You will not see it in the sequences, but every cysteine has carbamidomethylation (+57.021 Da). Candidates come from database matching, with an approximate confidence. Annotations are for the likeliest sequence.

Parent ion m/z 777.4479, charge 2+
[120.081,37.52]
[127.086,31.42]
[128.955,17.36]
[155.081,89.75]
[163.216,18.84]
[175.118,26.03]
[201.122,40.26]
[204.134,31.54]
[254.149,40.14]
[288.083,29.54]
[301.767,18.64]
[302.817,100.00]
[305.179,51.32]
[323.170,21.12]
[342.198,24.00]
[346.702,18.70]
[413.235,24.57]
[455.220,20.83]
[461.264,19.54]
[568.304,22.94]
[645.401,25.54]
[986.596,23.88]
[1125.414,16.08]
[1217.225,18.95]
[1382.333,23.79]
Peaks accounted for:
204.134 y2
305.179 y3
461.264 y5
645.401 y7
986.596 y10
155.081 b2
254.149 b3
455.220 b5
568.304 b6
323.170 b4-H2O
127.086 a2
201.122 int(VT)
342.198 int(LLD)
413.235 int(DILA)
Suggested sequence: (+26.02)-AGVSNLLDILAGVTGK
Match confidence: 0.90
PTMs: an acetaldehyde adduct on the N-terminus
Matched intensity: 59%
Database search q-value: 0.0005
Protein match: Tryptophan--tRNA ligase (trpS, B4F0B6)
Residues: 249-264
Protein's organism: Proteus mirabilis
Order not shown by the fragments: A1-G2, S4-N5, L7-I9, L10-A11, G12-V13, G15-K16

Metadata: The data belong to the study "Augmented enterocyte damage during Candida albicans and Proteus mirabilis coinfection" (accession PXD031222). The study's record names Candida albicans and Proteus mirabilis HI4320. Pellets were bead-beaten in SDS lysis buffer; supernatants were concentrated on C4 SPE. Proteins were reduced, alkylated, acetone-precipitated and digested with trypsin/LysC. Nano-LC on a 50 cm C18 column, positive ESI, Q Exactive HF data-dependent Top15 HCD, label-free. Sample details: strain: HI4320; medium: KBM cell culture medium; treatment: none (unconditioned medium); time: 5 h. Proteins were digested with trypsin. Tandem mass spectra were obtained on Q Exactive HF.